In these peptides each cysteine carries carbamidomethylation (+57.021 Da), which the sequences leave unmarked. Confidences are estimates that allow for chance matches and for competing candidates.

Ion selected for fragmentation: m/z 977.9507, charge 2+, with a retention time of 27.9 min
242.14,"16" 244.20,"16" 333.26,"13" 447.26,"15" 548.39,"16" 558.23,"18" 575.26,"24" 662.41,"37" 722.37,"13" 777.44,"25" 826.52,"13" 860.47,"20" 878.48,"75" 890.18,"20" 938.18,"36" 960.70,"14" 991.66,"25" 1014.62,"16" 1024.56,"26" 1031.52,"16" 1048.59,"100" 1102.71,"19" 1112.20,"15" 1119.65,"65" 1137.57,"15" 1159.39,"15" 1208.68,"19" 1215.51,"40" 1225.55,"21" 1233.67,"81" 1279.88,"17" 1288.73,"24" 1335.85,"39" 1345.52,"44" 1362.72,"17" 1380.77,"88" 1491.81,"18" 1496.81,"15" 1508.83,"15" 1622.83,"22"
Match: M(ox)ANNQFNAGITDNNSLSK 99%
Modifications: oxidation on M1
Precursor error: +0.9 ppm
Explained intensity: 62%
Backbone bonds with an ion: 11 of 17
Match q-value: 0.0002
Observed mass: 1953.887 Da
Residues whose order the peaks leave open: M1-N3, N14-K18
Fragment annotation: 333.26 b3, 447.26 b4, 548.39 y5, 558.23 b5-NH3, 575.26 b5, 662.41 y6, 722.37 b6, 777.44 y7, 860.47 y8-H2O, 878.48 y8, 991.66 y9, 1031.52 y10-NH3, 1048.59 y10, 1119.65 y11, 1233.67 y12, 1362.72 y13-H2O, 1380.77 y13, 1491.81 y14-NH3, 1508.83 y14, 1622.83 y15

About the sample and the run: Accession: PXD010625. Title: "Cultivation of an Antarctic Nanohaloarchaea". Recorded for this sample: run type: fraction series; organism: Candidatus Nanohaloarchaeum antarcticus with Halorubrum lacusprofundi (enrichment co-culture); material: cells (whole cell protein extract); extract: SDS-PAGE gel slice, in-gel trypsin digest; fraction: gel slice 52-95 kDa. Enzyme used for proteolysis: trypsin. Mass spectrometer used: Orbitrap Fusion Lumos. Expect fragment mass errors of up to 0.5 m/z.